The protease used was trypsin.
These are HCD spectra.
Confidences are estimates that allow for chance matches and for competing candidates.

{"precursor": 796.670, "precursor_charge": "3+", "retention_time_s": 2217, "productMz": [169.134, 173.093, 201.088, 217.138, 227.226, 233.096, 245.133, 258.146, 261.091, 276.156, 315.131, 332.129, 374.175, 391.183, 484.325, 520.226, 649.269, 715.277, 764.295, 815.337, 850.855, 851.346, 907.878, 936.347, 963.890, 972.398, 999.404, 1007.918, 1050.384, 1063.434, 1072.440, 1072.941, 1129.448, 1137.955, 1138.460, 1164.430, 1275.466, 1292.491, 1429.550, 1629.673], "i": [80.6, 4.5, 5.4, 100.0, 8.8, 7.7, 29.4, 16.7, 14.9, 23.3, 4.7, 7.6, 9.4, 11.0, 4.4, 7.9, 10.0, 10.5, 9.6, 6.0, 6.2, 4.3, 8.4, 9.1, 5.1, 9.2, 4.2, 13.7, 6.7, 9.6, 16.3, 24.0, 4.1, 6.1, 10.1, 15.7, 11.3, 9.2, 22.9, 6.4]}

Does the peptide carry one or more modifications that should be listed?
No, none to report.

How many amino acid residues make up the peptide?
The peptide has 21 residues.

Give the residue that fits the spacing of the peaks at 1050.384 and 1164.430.
The gap equals 114.046 and corresponds to asparagine (N), which has a residue mass of 114.043.

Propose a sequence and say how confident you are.
IMEAENASLHQNNGDDEEDEK
Confidence: 99%

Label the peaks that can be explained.
276.156 [y2]; 391.183 [y3]; 520.226 [y4]; 649.269 [y5]; 764.295 [y6]; 936.347 [y8]; 1050.384 [y9]; 1164.430 [y10]; 1292.491 [y11]; 1429.550 [y12]; 715.277 [y12²⁺]; 1629.673 [y14]; 815.337 [y14²⁺]; 850.855 [y15²⁺]; 907.878 [y16²⁺]; 972.398 [y17²⁺]; 1007.918 [y18²⁺]; 1072.440 [y19²⁺]; 1137.955 [y20²⁺]; 245.133 [b2]; 374.175 [b3]; 999.404 [b18²⁺]; 258.146 [y2-H2O]; 1275.466 [y11-NH3]; 963.890 [y17-NH3²⁺]; 1063.434 [y19-H2O²⁺]; 1129.448 [y20-NH3²⁺]; 217.138 [a2]; 173.093 [internal-EA-CO]; 201.088 [internal-EA]; 233.096 [internal-ME-CO]; 261.091 [internal-ME]; 315.131 [internal-AEN]; 332.129 [internal-MEA]; 1072.941 [y19²⁺ 13C]; 1138.460 [y20²⁺ 13C]

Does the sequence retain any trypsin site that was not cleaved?
No site was missed.

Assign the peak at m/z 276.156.
The peak at m/z 276.156 belongs to y2, i.e. the last 2 residues (EK), charge 1+.

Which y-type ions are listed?
y2, y3, y4, y5, y6, y8, y9, y10, y11, y12, y14, y15, y16, y17, y18, y19 and y20.

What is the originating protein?
RNA helicase (ddx19a, B3DFU8), residues 25 to 45.